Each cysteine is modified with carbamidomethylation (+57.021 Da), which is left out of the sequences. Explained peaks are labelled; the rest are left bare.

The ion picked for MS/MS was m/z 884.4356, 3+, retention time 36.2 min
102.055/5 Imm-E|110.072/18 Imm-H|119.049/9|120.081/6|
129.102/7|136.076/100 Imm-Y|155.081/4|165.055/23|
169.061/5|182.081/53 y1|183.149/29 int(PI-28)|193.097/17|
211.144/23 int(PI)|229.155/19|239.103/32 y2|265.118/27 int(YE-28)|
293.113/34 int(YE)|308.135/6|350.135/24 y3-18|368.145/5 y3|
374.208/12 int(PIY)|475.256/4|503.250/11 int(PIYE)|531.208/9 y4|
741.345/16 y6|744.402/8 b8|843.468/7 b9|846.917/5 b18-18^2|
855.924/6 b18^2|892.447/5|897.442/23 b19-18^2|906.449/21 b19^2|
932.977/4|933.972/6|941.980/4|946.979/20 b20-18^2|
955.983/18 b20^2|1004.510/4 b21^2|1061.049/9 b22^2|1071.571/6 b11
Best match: ASGRTTGIVLDSGDGVSHTVPIYEGY
Estimated confidence: 90%
Other contenders: none in contention
Mods: none
Calculated mass: 2650.2875 Da
Precursor error: -0.9 ppm
Cleavages seen: 11 of 25
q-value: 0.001
Observed mass: 2650.285 Da

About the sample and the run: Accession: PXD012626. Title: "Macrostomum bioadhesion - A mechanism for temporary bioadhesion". Sample: Macrostomum lignano. Digestion enzyme: chymotrypsin. The instrument in this experiment was Q Exactive; ions were fragmented by HCD.